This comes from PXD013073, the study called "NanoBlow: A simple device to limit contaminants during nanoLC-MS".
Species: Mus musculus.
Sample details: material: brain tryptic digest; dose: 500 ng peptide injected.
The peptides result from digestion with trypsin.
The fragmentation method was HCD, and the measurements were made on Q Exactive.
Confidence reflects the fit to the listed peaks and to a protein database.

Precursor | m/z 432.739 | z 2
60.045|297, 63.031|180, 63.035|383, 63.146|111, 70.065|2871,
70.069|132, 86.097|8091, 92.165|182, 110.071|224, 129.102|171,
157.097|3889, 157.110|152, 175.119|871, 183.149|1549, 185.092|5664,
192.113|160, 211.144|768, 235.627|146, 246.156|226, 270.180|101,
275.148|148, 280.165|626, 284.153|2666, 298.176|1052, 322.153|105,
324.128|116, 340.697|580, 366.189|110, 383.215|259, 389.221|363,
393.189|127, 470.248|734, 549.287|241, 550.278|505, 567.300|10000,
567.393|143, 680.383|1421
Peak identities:
y1 +R 175.119
y2 +A 246.156
y3 +H 383.215
y4 +S 470.248
y4^2 235.627
y5 +P 567.300
y5^2 284.153
y6 +L 680.383
y6^2 340.697
y7^2 +P 389.221
b2 +SP 185.092
b3 +L 298.176
y1-18 157.110
y3-17 366.189
y5-18 549.287
y5-17 550.278
y5-18^2 275.148
b3-18 280.165
a1 60.045
a2 157.097
a3 270.180
internal PL-28 183.149
internal PL 211.144
internal PSH 322.153
internal PSHA 393.189
imm(P) 70.065
imm(L/I) 86.097
imm(H) 110.071
Top hit: SPLPSHAR, probability 0.99
Chemical formula: C37H61N13O11
Protein: Isoform 4 of Myelin basic protein (Mbp, P04370-4)
Residues: 66-73
Organism: Mus musculus